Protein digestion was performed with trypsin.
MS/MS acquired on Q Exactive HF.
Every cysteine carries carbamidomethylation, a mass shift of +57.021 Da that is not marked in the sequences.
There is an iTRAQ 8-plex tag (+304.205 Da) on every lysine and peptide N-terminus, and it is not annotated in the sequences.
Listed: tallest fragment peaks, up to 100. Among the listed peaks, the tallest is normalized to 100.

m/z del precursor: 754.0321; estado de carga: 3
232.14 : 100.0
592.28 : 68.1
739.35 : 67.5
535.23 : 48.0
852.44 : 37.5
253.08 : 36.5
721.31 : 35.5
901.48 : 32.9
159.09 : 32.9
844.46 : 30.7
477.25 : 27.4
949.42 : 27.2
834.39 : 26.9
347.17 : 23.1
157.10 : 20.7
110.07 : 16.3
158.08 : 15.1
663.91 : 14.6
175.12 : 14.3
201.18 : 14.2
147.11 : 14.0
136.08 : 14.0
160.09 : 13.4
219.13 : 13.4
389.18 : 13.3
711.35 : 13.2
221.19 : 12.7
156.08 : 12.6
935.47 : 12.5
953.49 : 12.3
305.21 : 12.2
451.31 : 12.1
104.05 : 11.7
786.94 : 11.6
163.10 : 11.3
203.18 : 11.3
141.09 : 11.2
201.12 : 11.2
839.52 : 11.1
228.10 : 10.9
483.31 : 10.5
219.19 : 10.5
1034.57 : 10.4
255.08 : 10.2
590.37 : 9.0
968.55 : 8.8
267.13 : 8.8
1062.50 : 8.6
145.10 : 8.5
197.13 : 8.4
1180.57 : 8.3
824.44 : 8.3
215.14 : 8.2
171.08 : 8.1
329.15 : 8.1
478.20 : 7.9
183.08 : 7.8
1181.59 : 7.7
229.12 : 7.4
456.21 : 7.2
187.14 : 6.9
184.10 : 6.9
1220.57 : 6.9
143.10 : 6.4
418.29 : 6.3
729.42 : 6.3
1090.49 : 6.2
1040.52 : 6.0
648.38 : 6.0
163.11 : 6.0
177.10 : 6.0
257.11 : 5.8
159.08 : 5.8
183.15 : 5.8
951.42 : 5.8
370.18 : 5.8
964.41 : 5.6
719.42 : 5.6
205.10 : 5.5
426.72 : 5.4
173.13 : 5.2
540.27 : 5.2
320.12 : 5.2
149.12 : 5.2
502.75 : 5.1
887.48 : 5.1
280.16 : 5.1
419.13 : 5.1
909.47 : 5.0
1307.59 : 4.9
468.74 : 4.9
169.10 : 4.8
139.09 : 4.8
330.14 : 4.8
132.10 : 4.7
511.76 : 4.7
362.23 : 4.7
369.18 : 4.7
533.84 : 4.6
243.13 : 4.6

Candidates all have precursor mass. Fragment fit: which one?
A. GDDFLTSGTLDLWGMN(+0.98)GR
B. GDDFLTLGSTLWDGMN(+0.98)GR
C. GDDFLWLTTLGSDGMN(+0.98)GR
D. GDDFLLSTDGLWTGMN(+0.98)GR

Candidate A.

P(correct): 99%
Labelled peaks:
104.05 imm M
159.08 internal GT
159.09 imm W
175.12 y_1
187.14 internal LT-CO
197.13 internal LT-H2O
201.12 internal LD-CO
215.14 internal LT
229.12 internal LD
232.14 y_2
330.14 y_3-NH3
347.17 y_3
478.20 y_4
535.23 y_5
592.28 b_3
721.31 y_6
739.35 b_4
824.44 a_5
834.39 y_7
852.44 b_5
935.47 b_6-H2O
949.42 y_8
953.49 b_6
1040.52 b_7
1062.50 y_9
1180.57 b_9-H2O
1220.57 y_11
1307.59 y_12